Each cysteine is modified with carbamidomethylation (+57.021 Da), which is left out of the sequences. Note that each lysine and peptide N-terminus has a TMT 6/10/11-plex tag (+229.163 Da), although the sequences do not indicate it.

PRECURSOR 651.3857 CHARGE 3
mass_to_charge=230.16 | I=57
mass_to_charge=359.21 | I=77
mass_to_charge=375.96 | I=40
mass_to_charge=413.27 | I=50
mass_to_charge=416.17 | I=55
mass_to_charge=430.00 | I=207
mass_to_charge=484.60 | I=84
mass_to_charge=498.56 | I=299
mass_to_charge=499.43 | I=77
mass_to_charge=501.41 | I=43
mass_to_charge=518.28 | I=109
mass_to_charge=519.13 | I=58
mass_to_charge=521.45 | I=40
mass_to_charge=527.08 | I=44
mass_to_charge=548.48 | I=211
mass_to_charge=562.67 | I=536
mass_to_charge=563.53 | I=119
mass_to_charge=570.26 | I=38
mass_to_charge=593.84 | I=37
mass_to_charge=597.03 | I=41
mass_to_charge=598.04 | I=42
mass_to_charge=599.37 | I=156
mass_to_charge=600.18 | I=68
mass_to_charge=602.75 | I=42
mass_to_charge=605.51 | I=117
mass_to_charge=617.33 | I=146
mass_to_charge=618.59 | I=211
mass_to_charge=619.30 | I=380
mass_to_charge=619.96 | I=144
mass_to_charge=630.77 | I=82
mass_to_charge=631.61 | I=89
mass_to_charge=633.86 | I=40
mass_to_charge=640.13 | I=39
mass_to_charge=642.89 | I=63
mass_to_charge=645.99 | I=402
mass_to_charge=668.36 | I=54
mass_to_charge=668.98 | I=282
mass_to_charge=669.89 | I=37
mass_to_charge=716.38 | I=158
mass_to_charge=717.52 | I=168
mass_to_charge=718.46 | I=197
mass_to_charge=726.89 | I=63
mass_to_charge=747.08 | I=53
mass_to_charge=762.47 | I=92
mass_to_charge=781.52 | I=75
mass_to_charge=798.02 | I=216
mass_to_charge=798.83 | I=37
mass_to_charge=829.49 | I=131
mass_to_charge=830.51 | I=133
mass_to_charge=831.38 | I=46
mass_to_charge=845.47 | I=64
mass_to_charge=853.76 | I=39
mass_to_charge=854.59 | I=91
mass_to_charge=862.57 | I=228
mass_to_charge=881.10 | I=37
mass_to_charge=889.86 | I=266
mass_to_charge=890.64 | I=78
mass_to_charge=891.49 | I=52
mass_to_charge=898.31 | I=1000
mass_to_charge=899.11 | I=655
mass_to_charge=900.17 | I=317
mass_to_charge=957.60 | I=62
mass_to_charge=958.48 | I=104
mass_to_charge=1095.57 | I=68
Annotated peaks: 518.28 (y5), 617.33 (y6 +V), 716.38 (y7 +V), 829.49 (y8 +L), 957.60 (y9 +Q), 484.60 (y11+++ +KH), 359.21 (b1 +E), 501.41 (b3 +AA), 430.00 (b4++ +K), 562.67 (b6++ +HQ), 619.30 (b7++ +L), 668.36 (b8++ +V), 889.86 (b13++), 599.37 (y6-H2O), 830.51 (a4), 600.18 (y6-H2O 13C)
Proposed peptides:
* EAAKHQLVVGSQAR	firm
PTMs: only the fixed ones
Chemical formula: C79[13C]8H148N24[15N]2O24
Mass error: -0.8 ppm
Share of listed intensity explained: 29%
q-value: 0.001
Source protein: Urocanate hydratase (Uroc1, D3ZIC2)
Position in protein: 497-510
Taxon: Rattus norvegicus

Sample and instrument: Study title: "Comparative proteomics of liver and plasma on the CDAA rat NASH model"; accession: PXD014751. The analysed material came from Rattus norvegicus. Conditions of this sample: strain: Han Wistar (RjHan:WI); time: 12 weeks on diet; diet: CDAA and CSAA animals mixed in one TMT plex. Protease used: trypsin. MS2 spectra: CID, acquired on Orbitrap Fusion Lumos. Fragment m/z values are accurate only to about 0.5.